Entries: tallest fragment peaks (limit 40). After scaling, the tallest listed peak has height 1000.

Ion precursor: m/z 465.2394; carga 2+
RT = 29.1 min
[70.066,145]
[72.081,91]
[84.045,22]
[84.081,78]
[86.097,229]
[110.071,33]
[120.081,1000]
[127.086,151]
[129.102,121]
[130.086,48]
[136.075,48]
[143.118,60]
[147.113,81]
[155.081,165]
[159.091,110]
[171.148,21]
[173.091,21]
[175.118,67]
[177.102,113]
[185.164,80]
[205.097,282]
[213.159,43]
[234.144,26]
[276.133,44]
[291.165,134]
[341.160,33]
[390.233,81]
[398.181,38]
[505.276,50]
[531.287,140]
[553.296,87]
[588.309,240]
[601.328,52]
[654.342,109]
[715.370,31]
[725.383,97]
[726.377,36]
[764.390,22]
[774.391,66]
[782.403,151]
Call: FGATYVGSK
Estimated confidence: very high, 99%
Mods: none
Molecular formula: C43H64N10O13
Share of listed intensity explained: 59%
Backbone bonds with an ion: 8 of 8
Protein: Mitochondrial import receptor subunit TOM40 homolog 1 (100124015, A0A7M7LJZ7)
Residues: 94-102
Observed mass: 928.464 Da
Residues whose order the peaks leave open: none
Peaks accounted for: {"V immonium": 72.081, "K-NH3 immonium": 84.081, "F immonium": 120.081, "y1-H2O": 129.102, "y1-NH3": 130.086, "Y immonium": 136.075, "y1": 147.113, "int(AT)": 173.091, "a2": 177.102, "b2": 205.097, "y2": 234.144, "b3": 276.133, "y3": 291.165, "y4": 390.233, "y5": 553.296, "y6": 654.342, "y7": 725.383, "y8-H2O": 764.390, "y8": 782.403}
Probably mixed in: GPWGPTASR (2+), giving b2 155.081, y1 175.118, b3 341.160, b4 398.181, y5 531.287, y6 588.309, y7 774.391

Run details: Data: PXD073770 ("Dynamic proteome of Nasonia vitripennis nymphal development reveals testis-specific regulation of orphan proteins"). Taxonomy: Nasonia vitripennis. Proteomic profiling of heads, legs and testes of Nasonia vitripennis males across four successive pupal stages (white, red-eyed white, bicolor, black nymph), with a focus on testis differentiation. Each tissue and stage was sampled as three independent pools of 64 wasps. The digesting enzyme was trypsin. The mass spectrometer used for acquisition was Q Exactive HF.